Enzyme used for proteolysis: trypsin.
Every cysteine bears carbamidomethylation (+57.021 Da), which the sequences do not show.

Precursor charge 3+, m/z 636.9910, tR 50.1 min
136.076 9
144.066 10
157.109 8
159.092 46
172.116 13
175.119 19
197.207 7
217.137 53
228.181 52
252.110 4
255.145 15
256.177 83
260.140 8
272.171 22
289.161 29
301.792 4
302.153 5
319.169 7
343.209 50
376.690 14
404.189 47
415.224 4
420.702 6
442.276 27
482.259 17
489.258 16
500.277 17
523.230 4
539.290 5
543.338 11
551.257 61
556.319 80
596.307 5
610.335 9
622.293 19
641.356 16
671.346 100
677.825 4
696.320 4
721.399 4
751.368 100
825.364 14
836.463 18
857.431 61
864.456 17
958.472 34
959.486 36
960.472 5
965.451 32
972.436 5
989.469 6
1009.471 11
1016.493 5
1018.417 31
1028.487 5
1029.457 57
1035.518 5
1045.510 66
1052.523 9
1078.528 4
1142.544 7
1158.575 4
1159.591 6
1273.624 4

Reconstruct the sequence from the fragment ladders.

With a charge of 3+, the precursor at m/z 636.9910 amounts to 1907.951 Da as a neutral molecule.

y ions: C-terminus first, starting mass water plus a proton (19.018):
y1 175.119: +156.101 = R
y2 272.171: +97.052 = P
y3 343.209: +71.038 = A
y4 442.276: +99.067 = V
y5 556.319: +114.043 = N
y6 671.346: +115.027 = D
y7 857.431: +186.085 = W
y8 958.472: +101.041 = T
y9 1045.510: +87.038 = S
y10 1158.575: +113.065 = L/I
Delta (MH+ - last y): 750.38 = a gap of unknown composition

In the b series, reading runs from the N-terminus and begins at a proton (1.007):
b1 144.066: +143.059 = T with the terminal +42.01
b? 500.277: +356.211 = a gap of unknown composition
b? 751.368: +251.091 = a gap that fits H + N (order open)
b? 864.456: +113.088 = L/I
b? 1052.523: +188.067 = a gap that fits G + M, or S + T (order open)

Together the steps give [Acetyl]-T{356.211}{251.091}LSTWDNVAPR, with each open stretch written as its mass. Each L may be isoleucine.

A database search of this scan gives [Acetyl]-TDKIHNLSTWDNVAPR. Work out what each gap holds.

356.211 Da is DKI, whose residues add up to 356.206.
251.091 Da is HN, whose residues add up to 251.102.
Total: 1907.949 Da calculated, 1907.951 Da from the precursor.

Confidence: 0.99
Ion assignments: 144.066 [b1]; 157.109 [y1-H2O]; 159.092 [immonium W]; 175.119 [y1]; 252.110 [internal HN]; 255.145 [y2-NH3]; 272.171 [y2]; 319.169 [b5++]; 343.209 [y3]; 420.702 [y7-NH3++]; 442.276 [y4]; 482.259 [b4-H2O]; 500.277 [b4]; 539.290 [y5-NH3]; 556.319 [y5]; 671.346 [y6]; 751.368 [b6]; 836.463 [a7]; 857.431 [y7]; 864.456 [b7]; 958.472 [y8]; 1028.487 [y9-NH3]; 1035.518 [b9-NH3]; 1045.510 [y9]; 1052.523 [b9]; 1158.575 [y10]
Probably co-isolated: MLGFEDM[Oxidation]LSSK, 2+, precursor 637.29. Ions: 302.153 [b3]; 696.320 [y6]; 825.364 [y7]; 972.436 [y8]; 1029.457 [y9]; 1142.544 [y10]